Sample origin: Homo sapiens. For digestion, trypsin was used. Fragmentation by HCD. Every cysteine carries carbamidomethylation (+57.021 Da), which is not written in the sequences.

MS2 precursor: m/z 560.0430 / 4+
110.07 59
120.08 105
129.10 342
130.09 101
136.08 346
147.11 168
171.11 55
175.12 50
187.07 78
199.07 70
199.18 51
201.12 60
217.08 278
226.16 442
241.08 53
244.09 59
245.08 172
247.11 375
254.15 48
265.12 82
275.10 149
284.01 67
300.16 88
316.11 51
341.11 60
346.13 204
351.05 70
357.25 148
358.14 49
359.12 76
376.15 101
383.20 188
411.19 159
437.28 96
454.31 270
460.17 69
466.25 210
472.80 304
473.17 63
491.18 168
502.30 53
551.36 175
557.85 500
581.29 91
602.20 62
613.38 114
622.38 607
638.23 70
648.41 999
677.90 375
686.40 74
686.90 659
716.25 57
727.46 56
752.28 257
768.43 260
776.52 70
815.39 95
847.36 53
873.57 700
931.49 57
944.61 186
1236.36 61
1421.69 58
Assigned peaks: 129.10 [y1-H2O] | 130.09 [y1-NH3] | 136.08 [imm. Y] | 147.11 [y1] | 171.11 [int(GL)] | 187.07 [int(EG)] | 199.07 [int(TD-H2O)] | 217.08 [int(TD)] | 226.16 [int(PK)] | 244.09 [int(EN)] | 245.08 [int(DE)] | 265.12 [a2] | 275.10 [b2-H2O] | 300.16 [int(EGL)] | 341.11 [int(DEN-H2O)] | 346.13 [int(TDE)] | 357.25 [y3] | 359.12 [int(DEN)] | 376.15 [b3-H2O] | 437.28 [y8++] | 454.31 [y4] | 460.17 [int(TDEN)] | 472.80 [y9++] | 491.18 [b4-H2O] | 551.36 [y5] | 557.85 [y11++] | 613.38 [y12-H2O++] | 622.38 [y12++] | 638.23 [b5] | 648.41 [y6] | 677.90 [y13-H2O++] | 686.90 [y13++] | 752.28 [b6] | 776.52 [y7] | 847.36 [b7-H2O] | 873.57 [y8] | 944.61 [y9]
ID: EYTDENIQ(+0.98)EGLAPKPPPPIK [0.95]
Modifications: deamidation on Q8; Formula: C101H157N23O34; Mass error: +7.4 ppm; Source protein: Mediator of RNA polymerase II transcription subunit 7 (MED7, O43513); Residues: 20-39; Observed mass: 2236.143 Da; Stretches of unproven order: E1-E5, G10-L11, P18-I19